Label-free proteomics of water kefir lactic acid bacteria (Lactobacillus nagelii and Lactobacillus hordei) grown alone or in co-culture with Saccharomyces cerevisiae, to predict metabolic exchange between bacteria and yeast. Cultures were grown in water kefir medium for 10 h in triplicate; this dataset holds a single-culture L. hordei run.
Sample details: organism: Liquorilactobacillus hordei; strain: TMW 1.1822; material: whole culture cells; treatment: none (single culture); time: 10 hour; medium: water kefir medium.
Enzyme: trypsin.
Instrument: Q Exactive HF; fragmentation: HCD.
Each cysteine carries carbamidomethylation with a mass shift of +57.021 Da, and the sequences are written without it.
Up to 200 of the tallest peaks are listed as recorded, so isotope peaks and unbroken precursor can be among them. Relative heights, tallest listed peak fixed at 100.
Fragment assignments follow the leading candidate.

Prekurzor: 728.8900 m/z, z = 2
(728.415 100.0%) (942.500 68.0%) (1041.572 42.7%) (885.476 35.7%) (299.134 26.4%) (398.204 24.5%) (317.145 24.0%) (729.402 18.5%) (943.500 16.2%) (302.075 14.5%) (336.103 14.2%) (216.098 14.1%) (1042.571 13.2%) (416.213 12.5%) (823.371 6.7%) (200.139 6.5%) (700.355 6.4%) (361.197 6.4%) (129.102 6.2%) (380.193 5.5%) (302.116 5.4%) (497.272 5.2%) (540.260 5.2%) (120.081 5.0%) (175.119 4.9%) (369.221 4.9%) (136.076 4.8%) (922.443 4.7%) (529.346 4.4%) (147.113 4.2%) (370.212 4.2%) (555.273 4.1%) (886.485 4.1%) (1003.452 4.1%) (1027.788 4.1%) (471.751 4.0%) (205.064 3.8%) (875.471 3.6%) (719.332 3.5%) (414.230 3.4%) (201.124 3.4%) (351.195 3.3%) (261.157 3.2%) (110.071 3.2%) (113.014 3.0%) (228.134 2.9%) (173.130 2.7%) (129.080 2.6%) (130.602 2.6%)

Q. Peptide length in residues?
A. The peptide is 15 residues long.

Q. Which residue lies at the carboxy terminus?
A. Arginine, written R.

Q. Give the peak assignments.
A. 175.119 y1, 529.346 y5, 885.476 y9, 942.500 y10, 471.751 y10++, 1041.572 y11, 216.098 b2, 317.145 b3, 416.213 b4, 299.134 b3-H2O, 398.204 b4-H2O, 497.272 b5-H2O, 555.273 b6-NH3, 173.130 int(TV-CO), 201.124 int(TV), 886.485 y9 isotope, 943.500 y10 isotope, 1042.571 y11 isotope

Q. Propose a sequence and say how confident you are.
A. TNTVVGPGSDAAVLR
How sure: 0.99
Alternatives: nothing close